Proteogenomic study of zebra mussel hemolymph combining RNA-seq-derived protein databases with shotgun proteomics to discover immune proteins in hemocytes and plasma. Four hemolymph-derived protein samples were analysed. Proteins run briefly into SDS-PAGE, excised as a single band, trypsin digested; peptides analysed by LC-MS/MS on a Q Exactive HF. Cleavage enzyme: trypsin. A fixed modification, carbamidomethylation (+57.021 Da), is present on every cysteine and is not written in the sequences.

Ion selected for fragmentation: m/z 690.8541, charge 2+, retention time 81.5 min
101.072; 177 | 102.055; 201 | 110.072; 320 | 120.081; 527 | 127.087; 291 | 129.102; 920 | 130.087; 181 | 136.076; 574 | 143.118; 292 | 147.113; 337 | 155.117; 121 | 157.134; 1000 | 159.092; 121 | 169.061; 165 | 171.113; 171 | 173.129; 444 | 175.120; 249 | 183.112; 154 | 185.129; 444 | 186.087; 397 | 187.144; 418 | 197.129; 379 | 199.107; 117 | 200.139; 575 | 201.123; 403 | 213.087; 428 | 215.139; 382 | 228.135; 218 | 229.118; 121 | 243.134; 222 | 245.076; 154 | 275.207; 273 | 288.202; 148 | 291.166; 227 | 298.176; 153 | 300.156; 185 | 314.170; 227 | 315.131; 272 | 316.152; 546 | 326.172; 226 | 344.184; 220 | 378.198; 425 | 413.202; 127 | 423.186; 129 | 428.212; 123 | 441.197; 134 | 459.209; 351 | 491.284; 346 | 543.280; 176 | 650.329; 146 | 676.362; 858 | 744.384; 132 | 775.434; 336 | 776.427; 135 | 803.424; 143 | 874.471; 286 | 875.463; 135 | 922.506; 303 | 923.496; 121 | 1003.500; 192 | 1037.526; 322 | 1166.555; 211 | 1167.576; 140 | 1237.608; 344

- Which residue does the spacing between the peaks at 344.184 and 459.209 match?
  The two peaks differ by 115.025; this matches aspartate (D), residue mass 115.027.

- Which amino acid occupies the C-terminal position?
  It is lysine (K).

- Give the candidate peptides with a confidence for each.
  [+42.0106]-TSLDFVGQLSGSK, 0.99

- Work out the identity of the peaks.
  * 101.072 = imm. Q
* 120.081 = imm. F
* 129.102 = y1-H2O
* 130.087 = y1-NH3
* 147.113 = y1
* 213.087 = b2-H2O
* 291.166 = y3
* 316.152 = int SLD
* 326.172 = b3-H2O
* 344.184 = b3
* 378.198 = y4
* 441.197 = b4-H2O
* 459.209 = b4
* 491.284 = y5
* 676.362 = y7
* 775.434 = y8
* 922.506 = y9
* 1037.526 = y10

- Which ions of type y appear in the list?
  y1, y3, y4, y5, y7, y8, y9 and y10.

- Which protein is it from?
  SUI1 domain-containing protein (DPMN_185544, A0A9D4DL54), residues 2 to 14.